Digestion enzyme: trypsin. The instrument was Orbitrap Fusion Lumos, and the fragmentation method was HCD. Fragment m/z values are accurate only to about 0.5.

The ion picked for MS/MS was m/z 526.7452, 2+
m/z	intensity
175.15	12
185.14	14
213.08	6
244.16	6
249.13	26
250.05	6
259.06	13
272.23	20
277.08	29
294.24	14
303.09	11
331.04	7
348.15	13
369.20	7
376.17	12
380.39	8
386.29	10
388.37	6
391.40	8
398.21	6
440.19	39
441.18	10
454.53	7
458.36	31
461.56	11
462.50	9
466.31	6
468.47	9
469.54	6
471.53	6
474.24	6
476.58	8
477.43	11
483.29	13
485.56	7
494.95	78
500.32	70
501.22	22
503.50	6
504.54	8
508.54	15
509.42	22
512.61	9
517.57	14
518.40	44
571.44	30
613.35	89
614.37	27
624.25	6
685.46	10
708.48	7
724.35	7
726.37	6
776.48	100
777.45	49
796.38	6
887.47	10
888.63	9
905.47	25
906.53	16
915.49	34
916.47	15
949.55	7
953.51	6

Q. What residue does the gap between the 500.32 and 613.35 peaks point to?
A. The gap is 113.03, which matches leucine or isoleucine (L/I), residue mass 113.08.

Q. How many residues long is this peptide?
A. 8 residues long.

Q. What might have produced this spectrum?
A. M[+15.9949]EYINNPR (0.99)

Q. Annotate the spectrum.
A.
mz,ion
175.15,y1
272.23,y2
386.29,y3
500.32,y4
613.35,y5
776.48,y6
905.47,y7
277.08,b2
440.19,b3
369.20,y3-NH3
483.29,y4-NH3
887.47,y7-H2O
259.06,b2-H2O
249.13,a2
441.18,b3 13C
501.22,y4 13C
614.37,y5 13C
777.45,y6 13C
906.53,y7 13C

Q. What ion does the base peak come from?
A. Ion y6 is the peak at m/z 776.48: the last 6 residues (YINNPR), charge 1+.